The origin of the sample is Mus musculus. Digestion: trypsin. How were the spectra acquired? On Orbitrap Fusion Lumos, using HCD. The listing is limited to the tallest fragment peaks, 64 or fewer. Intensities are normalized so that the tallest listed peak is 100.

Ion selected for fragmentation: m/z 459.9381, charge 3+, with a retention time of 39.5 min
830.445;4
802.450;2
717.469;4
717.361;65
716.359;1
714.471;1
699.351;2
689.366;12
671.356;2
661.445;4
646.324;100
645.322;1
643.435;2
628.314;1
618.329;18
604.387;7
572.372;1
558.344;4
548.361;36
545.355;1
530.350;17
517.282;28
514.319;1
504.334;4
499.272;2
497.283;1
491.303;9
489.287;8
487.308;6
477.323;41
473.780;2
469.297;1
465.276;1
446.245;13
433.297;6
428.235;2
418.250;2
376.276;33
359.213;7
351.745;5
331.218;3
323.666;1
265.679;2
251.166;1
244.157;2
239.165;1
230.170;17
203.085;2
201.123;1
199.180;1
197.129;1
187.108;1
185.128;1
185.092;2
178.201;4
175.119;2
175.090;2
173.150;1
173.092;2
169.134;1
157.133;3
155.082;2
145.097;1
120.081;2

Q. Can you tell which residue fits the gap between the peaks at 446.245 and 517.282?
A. It works out to 71.037, which fits alanine (A) (residue mass 71.037).

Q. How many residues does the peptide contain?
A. Residues: 9.

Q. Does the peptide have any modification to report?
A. Yes, the peptide bears a TMT 6/10/11-plex tag on the N-terminus and a TMT 6/10/11-plex tag on K9.

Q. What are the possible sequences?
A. [TMT6plex]-ESAEALATK[TMT6plex]
Match probability: 0.99
Runners-up: none in contention

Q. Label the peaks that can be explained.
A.
646.324: b4
717.361: b5
477.323: y2
548.361: y3
376.276: y1
517.282: b3
618.329: a4
230.170: cleaved tag
530.350: y3-H2O
446.245: b2
689.366: a5
489.287: a3
359.213: b1
830.445: b6
661.445: y4
157.133: internal-AL-CO
331.218: a1
418.250: a2
802.450: a6
643.435: y4-H2O
499.272: b3-H2O
699.351: b5-H2O
428.235: b2-H2O
173.092: internal-AT
265.679: y3-H2O^2
155.082: internal-AT-H2O
185.128: internal-AL
628.314: b4-H2O
145.097: internal-AT-CO
714.471: y5-H2O
239.165: y2^2

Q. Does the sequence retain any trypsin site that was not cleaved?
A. Missed sites: 0.